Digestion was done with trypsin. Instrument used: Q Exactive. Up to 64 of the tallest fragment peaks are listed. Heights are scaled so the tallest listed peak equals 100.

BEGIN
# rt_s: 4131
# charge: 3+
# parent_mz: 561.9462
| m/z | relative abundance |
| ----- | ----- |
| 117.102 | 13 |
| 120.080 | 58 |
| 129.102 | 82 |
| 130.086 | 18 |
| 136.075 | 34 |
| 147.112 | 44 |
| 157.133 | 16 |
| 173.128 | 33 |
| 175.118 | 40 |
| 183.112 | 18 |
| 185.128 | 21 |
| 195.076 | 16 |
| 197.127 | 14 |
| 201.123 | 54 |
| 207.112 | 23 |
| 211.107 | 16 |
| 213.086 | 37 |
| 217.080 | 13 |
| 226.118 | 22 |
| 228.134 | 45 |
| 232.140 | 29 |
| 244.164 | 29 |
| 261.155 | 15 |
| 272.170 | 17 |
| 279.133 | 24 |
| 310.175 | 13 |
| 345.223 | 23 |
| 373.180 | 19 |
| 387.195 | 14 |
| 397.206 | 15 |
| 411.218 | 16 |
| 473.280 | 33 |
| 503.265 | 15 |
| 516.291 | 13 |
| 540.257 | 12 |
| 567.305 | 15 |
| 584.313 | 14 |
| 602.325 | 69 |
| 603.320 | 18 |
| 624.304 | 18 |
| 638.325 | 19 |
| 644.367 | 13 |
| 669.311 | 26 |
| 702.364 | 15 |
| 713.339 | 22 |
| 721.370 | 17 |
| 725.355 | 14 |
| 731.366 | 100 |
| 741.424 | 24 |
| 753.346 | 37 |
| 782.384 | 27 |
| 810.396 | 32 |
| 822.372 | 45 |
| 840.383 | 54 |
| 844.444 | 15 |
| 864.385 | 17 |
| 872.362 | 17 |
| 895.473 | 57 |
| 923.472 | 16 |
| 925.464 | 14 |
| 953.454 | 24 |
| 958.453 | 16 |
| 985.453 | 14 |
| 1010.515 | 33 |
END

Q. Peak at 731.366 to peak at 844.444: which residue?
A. The step is 113.078; leucine or isoleucine (L/I) has residue mass 113.084 and matches it.

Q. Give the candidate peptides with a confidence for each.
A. DTRPPGESLEEQIGR
Confidence: firm

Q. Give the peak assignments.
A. y1+ at 175.118, b2+ at 217.080, y2+ at 232.140, y3+ at 345.223, b3+ at 373.180, y4+ at 473.280, y5-H2O+ at 584.313, y5+ at 602.325, b6+ at 624.304, a7+ at 725.355, y6+ at 731.366, b7+ at 753.346, b8-H2O+ at 822.372, b8+ at 840.383, y7+ at 844.444, a9+ at 925.464, b9+ at 953.454